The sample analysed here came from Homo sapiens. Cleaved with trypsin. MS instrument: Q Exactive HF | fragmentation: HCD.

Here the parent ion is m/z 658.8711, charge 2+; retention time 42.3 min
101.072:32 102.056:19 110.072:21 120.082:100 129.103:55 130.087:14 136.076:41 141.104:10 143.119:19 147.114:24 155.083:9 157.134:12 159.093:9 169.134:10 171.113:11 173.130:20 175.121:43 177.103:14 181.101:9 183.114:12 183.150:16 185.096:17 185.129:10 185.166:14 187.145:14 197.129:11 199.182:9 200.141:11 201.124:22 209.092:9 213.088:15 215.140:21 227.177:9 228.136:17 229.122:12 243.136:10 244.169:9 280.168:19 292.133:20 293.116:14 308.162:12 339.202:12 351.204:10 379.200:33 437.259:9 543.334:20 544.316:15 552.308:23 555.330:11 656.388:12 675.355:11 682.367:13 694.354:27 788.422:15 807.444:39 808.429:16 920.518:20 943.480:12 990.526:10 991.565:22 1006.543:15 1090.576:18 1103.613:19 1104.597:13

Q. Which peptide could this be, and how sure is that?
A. EPVALLQEVYR [99%]

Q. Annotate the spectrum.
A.
y1: 175.121
y3: 437.259
y5: 694.354
y6: 807.444
y7: 920.518
y8: 991.565
b2-H2O: 209.092
b3-H2O: 308.162
b4-H2O: 379.200
a1: 102.056
imm Q: 101.072
imm Y: 136.076

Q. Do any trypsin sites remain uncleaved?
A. Missed sites: 0.

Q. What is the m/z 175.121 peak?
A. m/z 175.121 is labelled y1, which refers to the last residue (R), charge 1+.